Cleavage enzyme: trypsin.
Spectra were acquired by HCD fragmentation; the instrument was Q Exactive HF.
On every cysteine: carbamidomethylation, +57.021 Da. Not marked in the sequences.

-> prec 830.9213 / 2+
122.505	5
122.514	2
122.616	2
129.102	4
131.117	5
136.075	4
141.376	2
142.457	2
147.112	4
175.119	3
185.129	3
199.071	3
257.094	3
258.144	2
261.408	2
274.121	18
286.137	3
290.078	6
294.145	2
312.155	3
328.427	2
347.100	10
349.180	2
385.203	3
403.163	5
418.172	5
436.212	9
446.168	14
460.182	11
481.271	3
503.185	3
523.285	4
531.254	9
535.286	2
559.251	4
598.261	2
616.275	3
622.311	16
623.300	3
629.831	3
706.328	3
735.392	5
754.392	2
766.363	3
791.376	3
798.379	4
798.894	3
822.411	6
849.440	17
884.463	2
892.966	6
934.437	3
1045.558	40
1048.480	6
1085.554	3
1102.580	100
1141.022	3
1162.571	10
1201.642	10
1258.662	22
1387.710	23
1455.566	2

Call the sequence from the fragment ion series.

With m/z 830.9213 and charge 2+, the precursor has a neutral mass of 1659.828 Da.

The y-ion series, read from the C-terminus, with a start of 19.018 (water plus a proton):
y1 175.119: +156.101 = R
y3 349.180: +174.061 = a gap consistent with S + S
y4 436.212: +87.032 = S
y5 535.286: +99.074 = V
y6 622.311: +87.025 = S
y7 735.392: +113.081 = L/I
y8 849.440: +114.048 = N
y10 1045.558: +196.118 = a gap, perhaps P + V
y11 1102.580: +57.022 = G
y12 1201.642: +99.062 = V
y13 1258.662: +57.020 = G
y14 1387.710: +129.048 = E
From the final y ion to the full peptide (MH+): 273.13 = a gap, perhaps C(+57.02) + L/I, or S + W

b series, read from the N-terminus, beginning at a proton (1.007):
b2 274.121: +273.114 = a gap, perhaps C(+57.02) + L/I, or S + W
b3 403.163: +129.042 = E
b4 460.182: +57.019 = G
b5 559.251: +99.069 = V
b6 616.275: +57.024 = G

Partial sequence: [273.114]EGVG[196.118]NLSVS[174.061]R. L is written for L/I.

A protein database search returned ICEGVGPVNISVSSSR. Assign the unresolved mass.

- IC[+57.0215]: calculated 273.115, observed 273.114
- PV: calculated 196.121, observed 196.118
- SS: calculated 174.064, observed 174.061
The peptide's calculated mass is 1659.825 Da.

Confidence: 0.85
Other contenders: LCEGVGPVNISVSSSR (0.15)
Fragment annotation (best match):
y1 175.119
y3 349.180
y4 436.212
y5 535.286
y6 622.311
y7 735.392
y8 849.440
y10 1045.558
y10²⁺ 523.285
y11 1102.580
y12 1201.642
y13 1258.662
y13²⁺ 629.831
y14 1387.710
b2 274.121
b3 403.163
b4 460.182
b5 559.251
b6 616.275
y11-NH3 1085.554
b6-H2O 598.261
a5 531.254
p-NH3²⁺ 822.411
EGV internal 286.137
CE internal 290.078
CEG internal 347.100
CEGV internal 446.168